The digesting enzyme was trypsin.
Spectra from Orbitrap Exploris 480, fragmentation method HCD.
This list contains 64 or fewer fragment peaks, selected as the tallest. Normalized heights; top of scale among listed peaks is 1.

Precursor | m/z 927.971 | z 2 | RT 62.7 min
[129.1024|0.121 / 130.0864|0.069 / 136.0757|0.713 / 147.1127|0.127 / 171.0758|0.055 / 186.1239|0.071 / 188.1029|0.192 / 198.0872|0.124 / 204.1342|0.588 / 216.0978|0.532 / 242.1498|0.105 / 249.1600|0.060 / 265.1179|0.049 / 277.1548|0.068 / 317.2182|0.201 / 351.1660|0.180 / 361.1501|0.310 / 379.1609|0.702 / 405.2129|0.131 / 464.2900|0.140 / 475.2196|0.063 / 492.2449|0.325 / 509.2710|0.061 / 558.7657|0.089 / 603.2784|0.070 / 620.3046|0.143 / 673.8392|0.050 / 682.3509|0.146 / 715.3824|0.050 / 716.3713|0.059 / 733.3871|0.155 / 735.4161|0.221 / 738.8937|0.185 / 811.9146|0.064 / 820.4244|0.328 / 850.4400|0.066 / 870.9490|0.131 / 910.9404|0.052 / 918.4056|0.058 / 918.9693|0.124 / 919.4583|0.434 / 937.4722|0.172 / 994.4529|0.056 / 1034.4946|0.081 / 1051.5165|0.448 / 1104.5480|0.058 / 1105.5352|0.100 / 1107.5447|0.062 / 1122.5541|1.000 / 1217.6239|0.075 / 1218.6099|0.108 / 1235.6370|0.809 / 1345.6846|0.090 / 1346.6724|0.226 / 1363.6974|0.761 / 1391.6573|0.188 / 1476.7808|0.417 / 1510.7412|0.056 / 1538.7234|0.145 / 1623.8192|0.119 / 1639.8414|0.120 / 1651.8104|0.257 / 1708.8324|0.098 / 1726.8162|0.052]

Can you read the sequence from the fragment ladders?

Precursor record: m/z 927.971 | charge 2+ | neutral mass 1853.927 Da.

y series, reading in from the C-terminus, initial value water plus a proton (19.018):
y1 147.1127: +128.0949 = K
y2 204.1342: +57.0215 = G
y3 317.2182: +113.0840 = L/I
y4 464.2900: +147.0718 = F
y6 735.4161: +271.1261 = a gap consistent with D + R
y7 850.4400: +115.0239 = D
y8 937.4722: +87.0322 = S
y9 1051.5165: +114.0443 = N
y10 1122.5541: +71.0376 = A
y11 1235.6370: +113.0829 = L/I
y12 1363.6974: +128.0604 = Q
y13 1476.7808: +113.0834 = L/I
y14 1639.8414: +163.0606 = Y
Last y ion to MH+: 215.09 = a gap consistent with N + T, or Q + S

b-ion ladder, read starting at the N-terminus, from a single proton (1.007):
b2 216.0978: +215.0905 = a gap consistent with N + T, or Q + S
b3 379.1609: +163.0631 = Y
b4 492.2449: +113.0840 = L/I
b5 620.3046: +128.0597 = Q
b6 733.3871: +113.0825 = L/I
b? 1391.6573: +658.2702 = a gap (residues unknown)
b? 1538.7234: +147.0661 = F
b? 1651.8104: +113.0870 = L/I
b? 1708.8324: +57.0220 = G
From the last b ion up to MH+ less water: 128.09 = K

Together the steps give <gap 215.0905>YLQLANSD<gap 271.1261>FLGK, with each open stretch written as its mass. L is written for L/I.

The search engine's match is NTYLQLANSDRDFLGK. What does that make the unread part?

NT accounts for the 215.0905 gap (calc. 215.091).
RD accounts for the 271.1261 gap (calc. 271.128).
The peptide's calculated mass is 1853.927 Da.

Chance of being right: 99%
What each peak is: y10 = 1122.5541 | y11 = 1235.6370 | y12 = 1363.6974 | immonium Y = 136.0757 | b3 = 379.1609 | y2 = 204.1342 | b2 = 216.0978 | y9 = 1051.5165 | parent-NH3^2+ = 919.4583 | y13 = 1476.7808 | y14^2+ = 820.4244 | b4 = 492.2449 | b3-H2O = 361.1501 | b14 = 1651.8104 | y12-NH3 = 1346.6724 | y6 = 735.4161 | y3 = 317.2182 | a2 = 188.1029 | b12 = 1391.6573 | y13^2+ = 738.8937 | a3 = 351.1660 | y8 = 937.4722 | b6 = 733.3871 | y12^2+ = 682.3509 | b13 = 1538.7234 | b5 = 620.3046 | y4 = 464.2900 | int. YLQ = 405.2129 | y15^2+ = 870.9490 | y1 = 147.1127 | b2-H2O = 198.0872 | parent-H2O^2+ = 918.9693 | y1-H2O = 129.1024 | y14 = 1639.8414 | a14 = 1623.8192 | y11-NH3 = 1218.6099 | int. LQ = 242.1498 | y10-NH3 = 1105.5352 | b15 = 1708.8324 | y12-H2O = 1345.6846 | y9-NH3 = 1034.4946 | y11-H2O = 1217.6239 | y2-H2O = 186.1239 | b5-NH3 = 603.2784 | y1-NH3 = 130.0864 | int. YL = 277.1548 | y7 = 850.4400 | y14-NH3^2+ = 811.9146 | b4-NH3 = 475.2196 | int. YL-CO = 249.1600 | y10-H2O = 1104.5480 | b6-H2O = 715.3824 | y12-NH3^2+ = 673.8392 | int. TY = 265.1179